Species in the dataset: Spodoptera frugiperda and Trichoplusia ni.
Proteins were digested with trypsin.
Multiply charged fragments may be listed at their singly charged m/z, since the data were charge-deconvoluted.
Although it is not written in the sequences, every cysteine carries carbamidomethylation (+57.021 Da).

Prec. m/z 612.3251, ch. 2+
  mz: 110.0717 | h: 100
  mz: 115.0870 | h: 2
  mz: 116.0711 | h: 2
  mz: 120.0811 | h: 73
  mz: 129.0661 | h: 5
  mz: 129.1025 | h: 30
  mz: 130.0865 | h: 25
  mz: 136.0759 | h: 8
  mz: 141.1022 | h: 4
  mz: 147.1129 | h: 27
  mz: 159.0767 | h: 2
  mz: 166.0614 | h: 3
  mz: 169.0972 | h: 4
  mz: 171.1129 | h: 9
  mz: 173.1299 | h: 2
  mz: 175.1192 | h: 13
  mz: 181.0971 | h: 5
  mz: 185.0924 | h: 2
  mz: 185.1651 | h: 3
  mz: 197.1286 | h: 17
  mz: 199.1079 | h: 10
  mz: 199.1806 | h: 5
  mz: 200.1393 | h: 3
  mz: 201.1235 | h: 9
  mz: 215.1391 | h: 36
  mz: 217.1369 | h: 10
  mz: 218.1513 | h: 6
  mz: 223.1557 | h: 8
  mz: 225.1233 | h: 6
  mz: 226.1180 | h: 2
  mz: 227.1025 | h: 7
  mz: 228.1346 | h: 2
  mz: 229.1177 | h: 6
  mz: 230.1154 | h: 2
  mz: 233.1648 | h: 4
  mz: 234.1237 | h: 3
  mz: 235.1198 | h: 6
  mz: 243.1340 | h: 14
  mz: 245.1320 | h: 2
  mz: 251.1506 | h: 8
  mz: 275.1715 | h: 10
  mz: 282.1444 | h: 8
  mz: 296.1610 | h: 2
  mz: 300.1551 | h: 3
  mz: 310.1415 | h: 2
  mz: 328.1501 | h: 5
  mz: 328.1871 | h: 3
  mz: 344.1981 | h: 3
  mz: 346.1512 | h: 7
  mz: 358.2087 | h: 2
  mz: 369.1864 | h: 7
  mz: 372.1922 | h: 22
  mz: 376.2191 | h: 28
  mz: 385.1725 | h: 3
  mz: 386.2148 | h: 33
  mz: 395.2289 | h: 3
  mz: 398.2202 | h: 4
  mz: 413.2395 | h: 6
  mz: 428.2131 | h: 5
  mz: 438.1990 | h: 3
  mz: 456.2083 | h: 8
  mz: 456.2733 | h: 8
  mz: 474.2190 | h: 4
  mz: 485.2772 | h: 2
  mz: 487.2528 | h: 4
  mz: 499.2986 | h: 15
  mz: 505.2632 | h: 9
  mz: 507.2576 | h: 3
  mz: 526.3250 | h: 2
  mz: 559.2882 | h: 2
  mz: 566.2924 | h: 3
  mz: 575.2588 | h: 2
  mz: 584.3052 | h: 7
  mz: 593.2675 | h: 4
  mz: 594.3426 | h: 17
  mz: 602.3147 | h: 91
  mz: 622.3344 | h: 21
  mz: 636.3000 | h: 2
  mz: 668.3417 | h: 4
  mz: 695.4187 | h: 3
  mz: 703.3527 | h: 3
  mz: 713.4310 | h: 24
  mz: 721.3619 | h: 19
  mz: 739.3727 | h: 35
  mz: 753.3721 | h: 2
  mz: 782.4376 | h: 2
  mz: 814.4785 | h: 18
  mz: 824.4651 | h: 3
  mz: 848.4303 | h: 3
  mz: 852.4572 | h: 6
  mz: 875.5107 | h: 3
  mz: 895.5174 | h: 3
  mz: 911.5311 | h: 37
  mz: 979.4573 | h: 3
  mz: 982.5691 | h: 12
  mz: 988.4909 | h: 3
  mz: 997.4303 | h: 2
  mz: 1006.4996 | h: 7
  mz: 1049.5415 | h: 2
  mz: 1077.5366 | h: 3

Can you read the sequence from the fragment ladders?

Converting the precursor at m/z 612.3251 (2+) to neutral mass gives 1222.636 Da.

We read the y series from the C-terminus, starting from water plus a proton (19.018):
y1 147.1129: +128.0951 = K
y2 218.1513: +71.0384 = A
y3 275.1715: +57.0202 = G
y4 376.2191: +101.0476 = T
y5 505.2632: +129.0441 = E
y6 602.3147: +97.0515 = P
y7 739.3727: +137.0580 = H
y8 852.4572: +113.0845 = L/I
Delta (MH+ - last y): 371.19 = an unread stretch

b series read N-terminus first; origin at a proton (1.007):
b? 225.1233: +224.1160 = an unread stretch
b? 372.1922: +147.0689 = F
b? 485.2772: +113.0850 = L/I
b? 622.3344: +137.0572 = H
b? 848.4303: +226.0959 = a gap that may be E + P (this step gives no order)
b? 1006.4996: +158.0693 = a gap that may be A + S, or G + T (this step gives no order)
b? 1077.5366: +71.0370 = A
Going from the last b ion to the whole peptide (MH+ minus water): 128.10 = K

Putting the steps together: [224.1160]FLHPETGAK. This is not a full sequence. L is written for L/I.

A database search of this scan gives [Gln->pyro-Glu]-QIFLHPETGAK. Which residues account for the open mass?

[Gln->pyro-Glu]-QI weighs 224.116, for the gap of 224.1160.
The whole peptide comes to 1222.635 Da, against 1222.636 measured.

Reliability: confident
Annotated peaks:
ion	m/z
y1	147.1129
y2	218.1513
y3	275.1715
y4	376.2191
y5	505.2632
y6	602.3147
y7	739.3727
y8	852.4572
b2	225.1233
b3	372.1922
b4	485.2772
b5	622.3344
b7	848.4303
b9	1006.4996
b10	1077.5366
y1-H2O	129.1025
y1-NH3	130.0865
y2-H2O	200.1393
y2-NH3	201.1235
y4-H2O	358.2087
y5-H2O	487.2528
y6-H2O	584.3052
y7-H2O	721.3619
b9-H2O	988.4909
a2	197.1286
a3	344.1981
a5	594.3426
a10	1049.5415
internal GA	129.0661
internal TG	159.0767
internal PE-CO	199.1079
internal LH-CO	223.1557
internal PE	227.1025
internal TGA	230.1154
internal HP	235.1198
internal LH	251.1506
internal PET-H2O	310.1415
internal PET	328.1501
internal PETG	385.1725
internal FLH	398.2202
internal PETGA	456.2083
Imm-H	110.0717
Imm-F	120.0811